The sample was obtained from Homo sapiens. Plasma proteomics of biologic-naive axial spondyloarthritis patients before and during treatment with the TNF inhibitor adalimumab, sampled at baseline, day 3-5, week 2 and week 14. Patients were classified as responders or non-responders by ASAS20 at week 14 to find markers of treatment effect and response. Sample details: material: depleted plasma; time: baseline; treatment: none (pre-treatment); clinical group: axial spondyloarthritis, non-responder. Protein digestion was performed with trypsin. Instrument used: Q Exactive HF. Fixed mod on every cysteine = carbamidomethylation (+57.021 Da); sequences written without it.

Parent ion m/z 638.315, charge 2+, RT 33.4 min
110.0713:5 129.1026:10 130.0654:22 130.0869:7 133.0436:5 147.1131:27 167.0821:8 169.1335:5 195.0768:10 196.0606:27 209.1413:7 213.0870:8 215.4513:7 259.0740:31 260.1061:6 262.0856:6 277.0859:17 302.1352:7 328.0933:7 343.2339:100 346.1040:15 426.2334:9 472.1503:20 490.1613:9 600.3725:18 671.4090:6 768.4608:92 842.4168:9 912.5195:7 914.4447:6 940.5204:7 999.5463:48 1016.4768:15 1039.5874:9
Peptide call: EM(+15.99)SGSPASGIPVK
Reliability: 99%
Not ruled out: none close
Modified residues: oxidation on M2 | Molecular formula: C53H90N14O20S | Theoretical neutral mass: 1274.6177 Da | Intensity explained: 68% | Backbone bonds with an ion: 7 of 12 | Observed mass: 1274.615 Da | Order taken from the database: E1-M2, G4-S5, S8-I10, P11-V12
Assigned peaks: 147.1131: y1, 343.2339: y3, 600.3725: y6, 671.4090: y7, 768.4608: y8, 912.5195: y10, 999.5463: y11, 277.0859: b2, 129.1026: y1-H2O, 130.0869: y1-NH3, 213.0870: b2-CH4SO, 259.0740: b2-H2O, 346.1040: b3-H2O, 490.1613: b5-H2O, 426.2334: int. PASGI